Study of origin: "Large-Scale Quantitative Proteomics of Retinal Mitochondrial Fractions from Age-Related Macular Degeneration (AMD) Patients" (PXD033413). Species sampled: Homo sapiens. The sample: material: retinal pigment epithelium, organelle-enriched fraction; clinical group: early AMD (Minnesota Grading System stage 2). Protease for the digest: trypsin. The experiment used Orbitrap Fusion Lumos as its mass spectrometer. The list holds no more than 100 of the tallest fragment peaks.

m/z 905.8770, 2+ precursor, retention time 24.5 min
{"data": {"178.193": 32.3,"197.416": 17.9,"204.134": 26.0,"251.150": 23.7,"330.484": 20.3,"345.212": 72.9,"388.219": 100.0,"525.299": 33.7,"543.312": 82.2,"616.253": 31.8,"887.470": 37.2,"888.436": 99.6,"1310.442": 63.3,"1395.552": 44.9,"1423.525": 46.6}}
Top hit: SRC(+57.02)PDGSTC(+57.02)C(+57.02)ELPSGK
Confidence: 0.90
Monoisotopic mass: 1809.7444 Da
Cleavages seen: 4 of 15
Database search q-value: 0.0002
Taxon: Homo sapiens
Explained peaks:
* 204.13 = y2
* 388.22 = y4
* 616.25 = b5
* 1310.44 = b11
* 1423.53 = b12
* 1395.55 = a12